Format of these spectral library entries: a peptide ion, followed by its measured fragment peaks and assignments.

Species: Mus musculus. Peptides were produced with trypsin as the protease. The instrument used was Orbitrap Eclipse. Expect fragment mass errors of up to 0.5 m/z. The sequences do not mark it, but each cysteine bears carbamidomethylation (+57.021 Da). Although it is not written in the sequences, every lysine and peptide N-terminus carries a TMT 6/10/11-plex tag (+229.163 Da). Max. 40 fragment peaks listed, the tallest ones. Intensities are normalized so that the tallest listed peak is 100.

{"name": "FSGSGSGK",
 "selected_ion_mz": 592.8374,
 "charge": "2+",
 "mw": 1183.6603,
 "m_z": [221.10, 230.19, 248.18, 285.01, 299.17, 321.01, 349.26, 355.08, 376.22, 377.21, 395.18, 396.27, 433.33, 436.48, 461.05, 464.29, 520.28, 521.30, 560.57, 577.77, 583.90, 651.35, 664.58, 665.51, 721.34, 752.42, 789.39, 790.42, 808.37, 809.77, 827.43, 847.33, 955.46, 1008.58, 1009.57, 1026.52, 1027.53, 1028.44, 1029.45, 1030.50],
 "intensity": [5.5, 55.3, 6.9, 10.5, 5.0, 3.4, 11.8, 20.7, 7.2, 13.7, 11.9, 9.5, 7.8, 6.1, 3.7, 7.8, 7.1, 7.1, 3.8, 12.6, 9.7, 4.1, 6.0, 3.6, 7.7, 6.0, 5.8, 7.7, 26.3, 4.9, 7.0, 3.9, 18.0, 3.5, 8.0, 28.5, 100.0, 14.1, 19.5, 25.1],
 "assignment": ["", "", "", "", "", "", "a1", "", "y1", "b1", "", "", "y2", "", "", "b2", "y3", "b3", "", "", "precursor-H2O²⁺", "", "", "", "y6", "b6", "", "y7-H2O", "y7", "", "", "", "", "", "", "", "", "", "", ""]}
P(correct): 0.99

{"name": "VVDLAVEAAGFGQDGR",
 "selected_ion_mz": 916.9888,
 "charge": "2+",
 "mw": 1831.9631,
 "m_z": [215.12, 229.19, 230.22, 231.11, 232.22, 248.20, 284.15, 300.25, 301.26, 312.19, 328.27, 329.26, 330.19, 343.36, 371.21, 376.30, 399.19, 400.21, 428.31, 448.34, 471.21, 532.22, 543.46, 628.43, 656.48, 699.38, 719.31, 727.58, 736.23, 807.38, 826.51, 878.49, 955.62, 1007.42, 1026.57, 1106.56, 1177.58, 1272.51, 1290.67, 1291.60],
 "intensity": [10.1, 11.4, 100.0, 6.8, 80.2, 11.1, 7.4, 10.9, 51.1, 6.1, 8.6, 54.8, 12.2, 6.0, 5.8, 6.1, 6.3, 10.0, 21.4, 8.1, 11.2, 6.6, 87.5, 7.6, 22.6, 7.3, 6.2, 43.1, 5.4, 8.1, 13.9, 29.2, 22.6, 10.5, 9.3, 14.6, 22.4, 5.7, 34.8, 5.8],
 "assignment": ["y2-NH3", "", "", "", "y2", "", "", "", "a1", "", "", "b1", "", "", "", "", "", "a2", "b2", "", "", "y5", "b3", "a4", "b4", "a5", "y7-NH3", "b5", "y7", "y8", "b6", "y9", "b7", "y10", "b8", "y11", "y12", "", "y13", "y13 iso1"]}
P(correct): 0.99

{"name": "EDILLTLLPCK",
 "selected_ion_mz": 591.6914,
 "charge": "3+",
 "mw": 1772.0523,
 "m_z": [230.18, 241.24, 269.17, 310.16, 317.23, 340.38, 350.70, 359.50, 376.25, 377.19, 407.36, 448.76, 449.40, 457.94, 469.36, 474.37, 476.23, 536.29, 537.30, 573.33, 574.44, 582.46, 587.37, 588.42, 633.36, 634.43, 672.31, 700.46, 701.52, 746.46, 813.47, 814.53, 870.48, 896.55, 897.53, 914.51, 915.55, 1009.65, 1010.64, 1027.62],
 "intensity": [15.7, 4.2, 8.3, 4.4, 31.1, 5.2, 4.9, 4.0, 23.9, 7.2, 3.6, 15.4, 4.8, 7.0, 13.1, 15.7, 4.0, 29.1, 6.9, 4.1, 6.0, 5.2, 29.2, 7.4, 100.0, 20.4, 3.8, 51.5, 13.1, 7.5, 24.5, 11.5, 9.1, 43.1, 13.9, 23.4, 9.1, 11.4, 4.7, 7.4],
 "assignment": ["", "", "", "", "y3²⁺", "", "b4²⁺", "", "y1", "y1 iso1", "b5²⁺", "b6-H2O²⁺", "", "b6²⁺", "", "b2", "", "y2", "", "", "", "", "b3", "b3 iso1", "y3", "y3 iso1", "", "b4", "b4 iso1", "y4", "b5", "b5 iso1", "", "b6-H2O", "b6-H2O iso1", "b6", "b6 iso1", "b7-H2O", "b7-H2O iso1", "b7"]}
P(correct): 0.99

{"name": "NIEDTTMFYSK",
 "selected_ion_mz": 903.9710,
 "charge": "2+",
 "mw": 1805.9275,
 "m_z": [229.13, 230.23, 230.99, 273.25, 307.20, 316.21, 344.20, 345.22, 376.22, 429.30, 430.26, 457.29, 463.28, 558.37, 586.33, 626.31, 701.26, 702.10, 758.40, 773.51, 774.42, 784.43, 802.33, 859.42, 860.12, 882.04, 885.40, 886.40, 895.16, 990.48, 1005.51, 1006.43, 1016.57, 1034.52, 1106.59, 1153.52, 1181.58, 1221.65, 1344.63, 1350.61],
 "intensity": [6.0, 100.0, 7.3, 4.1, 3.3, 19.2, 61.6, 10.9, 27.1, 22.7, 3.9, 19.6, 34.3, 3.2, 21.8, 26.1, 44.8, 11.6, 4.0, 22.9, 5.1, 3.5, 16.3, 11.6, 3.5, 3.5, 14.2, 4.3, 10.9, 4.5, 8.5, 7.6, 9.6, 17.5, 14.2, 6.4, 15.0, 6.6, 5.0, 8.5],
 "assignment": ["", "", "", "", "", "a1", "b1", "", "y1", "a2", "", "b2", "y2", "a3", "b3", "y3", "b4", "b4 iso1", "", "y4", "", "b5-H2O", "b5", "", "", "", "b6-H2O", "", "precursor-H2O²⁺", "", "y6", "", "b7-H2O", "b7", "y7", "a8", "b8", "y8", "b9", "y9"]}
P(correct): 0.99

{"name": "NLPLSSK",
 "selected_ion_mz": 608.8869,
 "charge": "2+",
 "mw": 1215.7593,
 "m_z": [230.22, 247.24, 248.18, 316.37, 344.19, 345.21, 376.23, 412.42, 429.34, 430.31, 457.30, 458.17, 463.33, 532.03, 550.42, 554.23, 593.58, 600.40, 603.34, 605.48, 663.48, 667.48, 726.34, 742.33, 754.58, 760.51, 761.85, 823.57, 841.47, 859.48, 873.52, 987.57, 1041.58, 1042.65, 1058.57, 1059.64, 1060.55, 1061.63, 1062.59, 1063.32],
 "intensity": [58.0, 3.1, 3.3, 14.4, 86.2, 5.0, 14.0, 2.9, 34.8, 3.3, 59.1, 5.1, 9.4, 3.5, 24.3, 3.9, 3.4, 14.6, 7.4, 3.7, 11.9, 7.7, 3.3, 4.0, 9.8, 100.0, 4.8, 3.1, 2.9, 4.3, 13.6, 13.2, 3.5, 3.7, 13.1, 53.2, 13.3, 23.6, 33.7, 3.9],
 "assignment": ["", "", "", "a1", "b1", "", "y1", "", "a2", "", "b2", "b2 iso1", "y2", "", "y3", "b3", "", "", "", "", "y4", "b4", "", "", "b5", "y5", "", "b6-H2O", "b6", "", "y6", "", "", "", "", "", "", "", "", ""]}
P(correct): 0.99